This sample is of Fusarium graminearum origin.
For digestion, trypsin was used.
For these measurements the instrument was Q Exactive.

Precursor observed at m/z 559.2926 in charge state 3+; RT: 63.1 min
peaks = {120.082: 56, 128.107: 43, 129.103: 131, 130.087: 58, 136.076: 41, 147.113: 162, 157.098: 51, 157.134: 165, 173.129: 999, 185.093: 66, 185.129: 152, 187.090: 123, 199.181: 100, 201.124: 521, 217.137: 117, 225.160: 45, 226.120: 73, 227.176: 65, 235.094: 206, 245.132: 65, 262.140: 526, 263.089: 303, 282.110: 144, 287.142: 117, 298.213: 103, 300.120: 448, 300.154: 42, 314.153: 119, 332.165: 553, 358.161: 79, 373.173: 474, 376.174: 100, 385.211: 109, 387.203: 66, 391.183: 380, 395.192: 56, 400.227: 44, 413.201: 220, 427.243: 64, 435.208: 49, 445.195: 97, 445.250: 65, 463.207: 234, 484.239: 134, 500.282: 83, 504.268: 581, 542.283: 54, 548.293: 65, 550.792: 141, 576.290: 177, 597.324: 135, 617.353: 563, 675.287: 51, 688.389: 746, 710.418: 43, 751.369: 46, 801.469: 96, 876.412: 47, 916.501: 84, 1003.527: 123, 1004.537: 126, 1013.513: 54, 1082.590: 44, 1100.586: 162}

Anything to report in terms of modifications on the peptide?
Nope.

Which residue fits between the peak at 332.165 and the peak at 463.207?
Here the gap is 131.042, a match for methionine (M) with its residue mass of 131.040.

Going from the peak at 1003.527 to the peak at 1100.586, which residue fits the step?
Taking the difference yields 97.059, in agreement with proline (P), residue mass 97.053.

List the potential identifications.
SLMMLPSDIALIEDK
Match probability: 0.99

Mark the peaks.
129.103 (y1-H2O), 130.087 (y1-NH3), 147.113 (y1), 157.098 (internal PS-CO), 157.134 (internal IA-CO), 173.129 (a2), 185.093 (internal PS), 185.129 (internal IA), 187.090 (y3-H2O^2), 199.181 (internal LI-CO), 201.124 (b2), 217.137 (internal LM-CO), 227.176 (internal LI), 235.094 (internal MM-CO), 245.132 (internal LM), 262.140 (y2), 263.089 (internal MM), 282.110 (internal PSD-H2O), 298.213 (internal IAL), 300.120 (internal PSD), 300.154 (internal DIA), 314.153 (b3-H2O), 332.165 (b3), 358.161 (internal IED), 373.173 (y3-H2O), 376.174 (internal LMM), 391.183 (y3), 413.201 (internal LPSD), 435.208 (a4), 445.195 (b4-H2O), 463.207 (b4), 484.239 (internal PSDIA), 504.268 (y4), 542.283 (y10-NH3^2), 548.293 (a5), 550.792 (y10^2), 576.290 (b5), 597.324 (internal PSDIAL), 617.353 (y5), 688.389 (y6), 801.469 (y7), 916.501 (y8), 1003.527 (y9), 1004.537 (y9 13C), 1100.586 (y10)